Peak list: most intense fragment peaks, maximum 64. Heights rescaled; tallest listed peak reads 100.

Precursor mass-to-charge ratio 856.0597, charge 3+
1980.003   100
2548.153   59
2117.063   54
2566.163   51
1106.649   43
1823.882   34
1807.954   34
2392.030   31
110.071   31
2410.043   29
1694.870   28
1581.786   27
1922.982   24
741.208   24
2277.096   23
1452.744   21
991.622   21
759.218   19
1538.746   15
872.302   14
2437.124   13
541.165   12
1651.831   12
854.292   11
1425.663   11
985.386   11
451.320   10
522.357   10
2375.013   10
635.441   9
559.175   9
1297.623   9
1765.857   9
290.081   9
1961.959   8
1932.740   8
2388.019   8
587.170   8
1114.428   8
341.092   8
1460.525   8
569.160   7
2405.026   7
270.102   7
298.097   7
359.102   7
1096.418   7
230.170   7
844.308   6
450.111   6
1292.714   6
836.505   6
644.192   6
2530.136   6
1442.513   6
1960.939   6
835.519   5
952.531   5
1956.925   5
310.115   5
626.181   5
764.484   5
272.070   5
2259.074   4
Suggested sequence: EC[+57.0215]C[+57.0215]HGDLLEC[+57.0215]ADDRAELAK[+304.2071] - almost certain, 99%
Modifications: carbamidomethylation on C2, carbamidomethylation on C3, carbamidomethylation on C10 and a TMTpro tag on K19
Chemical formula: C97[13C]7H169N29[15N]2O38S3
Error: -0.4 ppm
Bond coverage: 17 of 18
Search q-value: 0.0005
Protein match: Albumin (Alb, P02770)
Location: 268-286
Organism: Rattus norvegicus
Observed mass: 2565.157 Da
Order not fixed by the main ion series: A11-D12
Annotated peaks:
451.320 y1
522.357 y2
635.441 y3
764.484 y4
835.519 y5
991.622 y6
1106.649 y7
1292.714 y9
1452.744 y10
1581.786 y11
1694.870 y12
1807.954 y13
1922.982 y14
1980.003 y15
2117.063 y16
2277.096 y17
2437.124 y18
290.081 b2
450.111 b3
587.170 b4
644.192 b5
759.218 b6
872.302 b7
985.386 b8
1114.428 b9
1460.525 b12
2259.074 y17-H2O
272.070 b2-H2O
569.160 b4-H2O
626.181 b5-H2O
741.208 b6-H2O
854.292 b7-H2O
1096.418 b9-H2O
1442.513 b12-H2O
559.175 a4
844.308 a7
2566.163 p
270.102 int(C[+57.0215]H-CO)
298.097 int(C[+57.0215]H)
310.115 int(HGD)
110.071 imm(H)

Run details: Species of origin: Rattus norvegicus. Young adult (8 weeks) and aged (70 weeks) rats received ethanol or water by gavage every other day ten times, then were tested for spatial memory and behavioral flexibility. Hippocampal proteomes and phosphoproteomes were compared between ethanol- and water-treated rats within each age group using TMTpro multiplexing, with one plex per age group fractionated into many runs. Proteolytic enzyme: trypsin. Instrument: Q Exactive HF.